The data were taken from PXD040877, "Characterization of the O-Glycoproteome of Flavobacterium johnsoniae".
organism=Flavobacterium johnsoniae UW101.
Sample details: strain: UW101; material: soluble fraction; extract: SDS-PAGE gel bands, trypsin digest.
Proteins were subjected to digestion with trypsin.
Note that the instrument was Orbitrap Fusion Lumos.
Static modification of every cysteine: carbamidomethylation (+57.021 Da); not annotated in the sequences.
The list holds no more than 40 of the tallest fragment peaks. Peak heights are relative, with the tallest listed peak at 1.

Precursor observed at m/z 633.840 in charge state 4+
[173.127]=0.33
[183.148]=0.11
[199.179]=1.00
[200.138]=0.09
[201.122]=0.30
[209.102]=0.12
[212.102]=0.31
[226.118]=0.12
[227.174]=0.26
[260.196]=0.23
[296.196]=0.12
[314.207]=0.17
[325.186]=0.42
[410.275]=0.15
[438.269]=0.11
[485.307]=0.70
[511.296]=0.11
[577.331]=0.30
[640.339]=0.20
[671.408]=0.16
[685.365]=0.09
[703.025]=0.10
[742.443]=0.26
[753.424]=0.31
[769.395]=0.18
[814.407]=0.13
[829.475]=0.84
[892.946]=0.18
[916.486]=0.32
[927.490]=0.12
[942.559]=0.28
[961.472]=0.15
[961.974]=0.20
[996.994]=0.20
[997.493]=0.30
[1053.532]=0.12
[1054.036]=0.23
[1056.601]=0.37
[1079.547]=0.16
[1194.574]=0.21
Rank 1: LLSLIAHYELGKDYYLENHLK (near certain, 99%)
Formula: C119H182N28O33 | Calculated mass: 2531.3424 Da | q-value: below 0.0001 | Precursor neutral mass: 2531.331 Da | Order taken from the database: Y8-L10, G11-K12, N18-H19, L20-K21
Explained peaks: a2 199.18, int LS-CO 173.13, y7 916.49, y6 753.42, y16²⁺ isotope 997.49, int LS 201.12, b10²⁺ 577.33, b2 227.17, y17²⁺ isotope 1054.04, y2 260.20, y9 1194.57, y15²⁺ isotope 961.97, y16²⁺ 996.99, y5 640.34, y19³⁺ 769.40, y14²⁺ 892.95, b3 314.21, y8 1079.55, y15²⁺ 961.47, b3-H2O 296.20, int AH 209.10, y17²⁺ 1053.53, y4 511.30
Looks chimeric with: LPNISASVPQLK (2+, m/z 633.87): b3 325.19, b4 438.27, y4 485.31, y6 671.41, y7 742.44, y8 829.48, y9 942.56, y10 1056.60